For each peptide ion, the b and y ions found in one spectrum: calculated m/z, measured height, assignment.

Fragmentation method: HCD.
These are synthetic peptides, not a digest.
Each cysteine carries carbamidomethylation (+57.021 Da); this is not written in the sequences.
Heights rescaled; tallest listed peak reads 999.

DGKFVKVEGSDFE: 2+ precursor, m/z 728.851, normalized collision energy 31
148.060	569	y1+
173.056	20	b2+
295.129	999	y2+
301.151	360	b3+
410.156	60	y3+
448.219	689	b4+
452.250	30	b8++
480.761	30	b9++
497.188	30	y4+
524.277	150	b10++
547.287	749	b5+
554.209	90	y5+
581.791	959	b11++
642.827	70	y11++
655.325	220	b12++
671.338	160	y12++
675.382	170	b6+
683.252	150	y6+
774.451	310	b7+
782.320	110	y7+
903.493	260	b8+
910.415	410	y8+
960.515	70	b9+
1009.484	360	y9+
1047.547	140	b10+
1156.552	370	y10+
1162.574	470	b11+
1309.642	130	b12+

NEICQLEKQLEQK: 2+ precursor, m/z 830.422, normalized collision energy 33
147.113	190	y1+
244.093	999	b2+
275.171	230	y2+
357.177	440	b3+
404.214	70	y3+
517.208	50	b4+
517.298	60	y4+
645.357	90	y5+
652.337	230	y10++
708.879	230	y11++
758.350	60	b6+
773.452	260	y6+
902.494	290	y7+
1015.578	230	y8+
1256.630	50	b10+
1303.667	430	y10+
1416.752	60	y11+

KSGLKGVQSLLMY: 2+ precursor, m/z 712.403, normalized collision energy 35
182.081	792	y1+
216.134	94	b2+
313.122	999	y2+
386.240	264	b4+
443.261	283	b9++
499.803	829	b10++
514.335	433	b5+
556.345	377	b11++
571.356	566	b6+
670.425	396	b7+
798.483	358	b8+
885.515	301	b9+
998.599	848	b10+
1111.683	754	b11+
1242.724	94	b12+

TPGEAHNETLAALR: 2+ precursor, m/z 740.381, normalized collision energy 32
175.119	166	y1+
199.108	83	b2+
256.129	83	b3+
359.240	62	y3+
385.172	125	b4+
430.277	104	y4+
456.209	42	b5+
512.780	291	y9++
543.361	62	y5+
548.299	187	y10++
593.268	104	b6+
612.820	125	y11++
641.331	437	y12++
644.409	166	y6+
689.857	999	y13++
773.452	187	y7+
836.353	62	b8+
887.495	520	y8+
937.401	42	b9+
1024.553	479	y9+
1095.591	291	y10+
1192.559	42	b12+
1224.633	62	y11+
1281.655	270	y12+

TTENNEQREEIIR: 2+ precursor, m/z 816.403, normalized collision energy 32
175.119	999	y1+
203.103	160	b2+
288.203	190	y2+
401.287	430	y3+
472.270	509	y7++
530.330	290	y4+
536.791	90	y8++
593.812	120	y9++
616.263	230	b10++
650.834	869	y10++
659.372	190	y5+
672.805	50	b11++
689.274	70	b6+
715.355	150	y11++
765.879	70	y12++
943.532	50	y7+
973.433	70	b8+
1102.476	190	b9+
1231.519	490	b10+
1344.603	290	b11+
1429.703	240	y11+
1457.687	509	b12+

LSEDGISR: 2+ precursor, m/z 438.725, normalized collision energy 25
175.119	40	y1+
201.123	410	b2+
262.151	170	y2+
330.166	30	b3+
338.667	40	y6++
375.235	40	y3+
382.183	70	y7++
432.257	220	y4+
445.193	10	b4+
547.283	659	y5+
676.326	999	y6+
763.358	969	y7+